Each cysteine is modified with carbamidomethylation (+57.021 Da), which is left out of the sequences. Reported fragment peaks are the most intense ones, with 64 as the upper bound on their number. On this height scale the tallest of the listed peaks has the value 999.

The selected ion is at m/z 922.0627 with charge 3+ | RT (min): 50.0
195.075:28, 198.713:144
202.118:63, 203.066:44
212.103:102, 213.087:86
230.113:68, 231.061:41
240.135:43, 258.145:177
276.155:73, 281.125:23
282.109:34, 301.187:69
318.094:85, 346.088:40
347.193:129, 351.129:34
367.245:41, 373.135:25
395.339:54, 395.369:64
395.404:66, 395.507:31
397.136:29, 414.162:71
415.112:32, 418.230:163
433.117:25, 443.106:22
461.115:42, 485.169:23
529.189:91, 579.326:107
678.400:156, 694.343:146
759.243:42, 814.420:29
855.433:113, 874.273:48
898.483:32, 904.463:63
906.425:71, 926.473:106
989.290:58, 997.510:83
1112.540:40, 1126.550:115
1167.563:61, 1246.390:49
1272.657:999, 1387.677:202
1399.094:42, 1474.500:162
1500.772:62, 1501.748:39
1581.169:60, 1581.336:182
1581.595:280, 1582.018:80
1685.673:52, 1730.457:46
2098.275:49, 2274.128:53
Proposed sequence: QTSDDDDDDEQIDPIRPDFEAAEK
Estimated confidence: very likely
Runners-up: none
PTMs: none; Chemical formula: C113H170N30O51; Calculated mass: 2763.1631 Da; Precursor mass error: +1.1 ppm; Matched intensity: 58%; Backbone bonds with an ion: 9 of 23; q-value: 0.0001; Protein match: Phosphatidate cytidylyltransferase (G4VKI9); Species: Schistosoma mansoni
Labelled peaks:
m/z 276.155: y2
m/z 347.193: y3
m/z 418.230: y4
m/z 694.343: y6
m/z 906.425: y8
m/z 1272.657: y11
m/z 1387.677: y12
m/z 1500.772: y13
m/z 230.113: b2
m/z 258.145: y2-H2O
m/z 212.103: b2-H2O
m/z 213.087: b2-NH3
m/z 414.162: b4-H2O
m/z 529.189: b5-H2O
m/z 759.243: b7-H2O
m/z 874.273: b8-H2O
m/z 989.290: b9-H2O
m/z 1246.390: b11-H2O
m/z 1474.500: b13-H2O
m/z 202.118: a2
m/z 203.066: int(SD)
m/z 231.061: int(DD)
m/z 318.094: int(SDD)
m/z 346.088: int(DDD)
m/z 367.245: int(PIR)
m/z 373.135: int(DEQ)
m/z 433.117: int(SDDD)
m/z 461.115: int(DDDD)
m/z 579.326: int(PIRPD)

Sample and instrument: The sample was obtained from Schistosoma mansoni. Sample details: material: esophageal fragment; time: adult, 45 days after mouse infection. The protease used was trypsin.